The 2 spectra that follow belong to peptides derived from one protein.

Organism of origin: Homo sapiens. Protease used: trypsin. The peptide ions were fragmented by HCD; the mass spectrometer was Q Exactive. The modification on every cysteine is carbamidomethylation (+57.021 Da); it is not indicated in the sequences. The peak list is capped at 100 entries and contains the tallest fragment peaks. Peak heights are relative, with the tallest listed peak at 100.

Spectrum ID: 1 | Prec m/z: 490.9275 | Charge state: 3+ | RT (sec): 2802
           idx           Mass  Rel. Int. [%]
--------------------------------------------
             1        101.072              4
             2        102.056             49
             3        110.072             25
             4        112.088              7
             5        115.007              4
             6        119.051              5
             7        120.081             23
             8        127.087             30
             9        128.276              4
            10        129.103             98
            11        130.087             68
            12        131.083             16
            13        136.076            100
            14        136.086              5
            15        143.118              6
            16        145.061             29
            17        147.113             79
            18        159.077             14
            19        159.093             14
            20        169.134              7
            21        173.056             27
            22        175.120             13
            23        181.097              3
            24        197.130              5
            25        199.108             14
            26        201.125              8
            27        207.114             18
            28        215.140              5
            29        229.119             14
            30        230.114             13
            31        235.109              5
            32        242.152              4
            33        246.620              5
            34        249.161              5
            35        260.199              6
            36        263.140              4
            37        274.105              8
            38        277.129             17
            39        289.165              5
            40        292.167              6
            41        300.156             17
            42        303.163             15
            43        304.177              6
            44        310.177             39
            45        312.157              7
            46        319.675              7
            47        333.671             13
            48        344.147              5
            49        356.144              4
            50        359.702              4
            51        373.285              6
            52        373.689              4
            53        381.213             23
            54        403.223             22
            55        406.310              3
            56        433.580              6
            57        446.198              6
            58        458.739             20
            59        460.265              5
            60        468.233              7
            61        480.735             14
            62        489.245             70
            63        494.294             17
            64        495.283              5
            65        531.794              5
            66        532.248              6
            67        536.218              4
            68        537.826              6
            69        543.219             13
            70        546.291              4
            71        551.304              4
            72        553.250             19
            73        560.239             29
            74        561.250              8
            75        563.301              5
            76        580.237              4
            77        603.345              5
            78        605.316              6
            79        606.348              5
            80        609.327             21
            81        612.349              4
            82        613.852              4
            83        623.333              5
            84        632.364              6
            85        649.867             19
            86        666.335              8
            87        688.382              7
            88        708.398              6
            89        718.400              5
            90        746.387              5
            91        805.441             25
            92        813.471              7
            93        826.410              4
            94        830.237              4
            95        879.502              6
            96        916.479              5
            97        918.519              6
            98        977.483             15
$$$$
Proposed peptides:
1. (+43.01)-ESHRLPVDIAYK	90%
Interpreted peaks: 102.06: imm E, 110.07: imm H, 112.09: imm R-17, 129.10: y1-18, 130.09: y1-17, 136.08: imm Y, 145.06: a1, 147.11: y1, 169.13: internal PV-28, 173.06: b1, 197.13: internal PV, 201.13: internal DI-28, 207.11: internal AY-28, 229.12: internal DI, 235.11: internal AY, 277.13: b4^2, 292.17: y2-18, 300.16: internal DIA, 310.18: y2, 312.16: internal PVD, 333.67: b5^2, 373.69: b6-17^2, 381.21: y3, 403.22: y7^2, 433.58: y11^3, 480.74: b8-17^2, 489.25: b8^2, 494.29: y4, 536.22: b4-17, 537.83: y9^2, 553.25: b4, 606.35: y10^2, 609.33: y5, 649.87: y11^2, 666.34: b5, 708.40: y6, 805.44: y7, 977.48: b8

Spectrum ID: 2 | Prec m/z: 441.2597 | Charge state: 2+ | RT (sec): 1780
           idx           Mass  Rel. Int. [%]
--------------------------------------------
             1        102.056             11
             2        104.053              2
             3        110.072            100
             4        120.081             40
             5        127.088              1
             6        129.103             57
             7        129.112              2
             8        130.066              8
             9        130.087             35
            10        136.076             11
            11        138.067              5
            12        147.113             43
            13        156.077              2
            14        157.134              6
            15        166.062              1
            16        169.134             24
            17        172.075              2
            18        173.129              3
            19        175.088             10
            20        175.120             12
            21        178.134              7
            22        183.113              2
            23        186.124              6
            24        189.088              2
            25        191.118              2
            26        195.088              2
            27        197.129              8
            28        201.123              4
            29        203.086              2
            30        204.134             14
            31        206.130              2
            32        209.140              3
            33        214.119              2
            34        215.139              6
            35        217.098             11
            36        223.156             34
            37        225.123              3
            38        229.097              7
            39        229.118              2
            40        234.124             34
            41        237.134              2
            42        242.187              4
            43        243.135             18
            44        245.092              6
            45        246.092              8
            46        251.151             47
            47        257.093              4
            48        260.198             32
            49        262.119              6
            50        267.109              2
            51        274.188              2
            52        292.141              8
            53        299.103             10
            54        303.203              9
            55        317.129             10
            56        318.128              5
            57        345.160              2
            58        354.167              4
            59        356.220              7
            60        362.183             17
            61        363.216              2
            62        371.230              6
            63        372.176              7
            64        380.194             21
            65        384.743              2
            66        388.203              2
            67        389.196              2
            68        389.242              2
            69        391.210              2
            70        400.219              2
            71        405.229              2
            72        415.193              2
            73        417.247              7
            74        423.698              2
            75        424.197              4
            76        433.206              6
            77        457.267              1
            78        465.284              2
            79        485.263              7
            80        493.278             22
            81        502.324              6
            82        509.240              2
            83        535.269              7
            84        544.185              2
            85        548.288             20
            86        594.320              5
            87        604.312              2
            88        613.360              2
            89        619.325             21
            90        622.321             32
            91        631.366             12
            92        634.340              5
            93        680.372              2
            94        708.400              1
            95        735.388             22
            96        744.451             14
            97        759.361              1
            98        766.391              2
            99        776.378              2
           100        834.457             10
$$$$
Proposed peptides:
1. HLEIELK	99%
Interpreted peaks: 102.06: imm E, 110.07: imm H, 129.10: y1-18, 130.09: y1-17, 147.11: y1, 215.14: internal LE-28, 223.16: a2, 225.12: internal LE-18, 242.19: y2-18, 243.14: internal LE, 251.15: b2, 260.20: y2, 354.17: internal EIE-18, 356.22: internal LEI, 362.18: b3-18, 371.23: y3-18, 372.18: internal EIE, 380.19: b3, 389.24: y3, 465.28: a4, 485.26: internal LEIE, 493.28: b4, 502.32: y4, 604.31: b5-18, 613.36: y5-18, 622.32: b5, 631.37: y5, 744.45: y6

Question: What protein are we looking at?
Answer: Desmoplakin (DSP, P15924).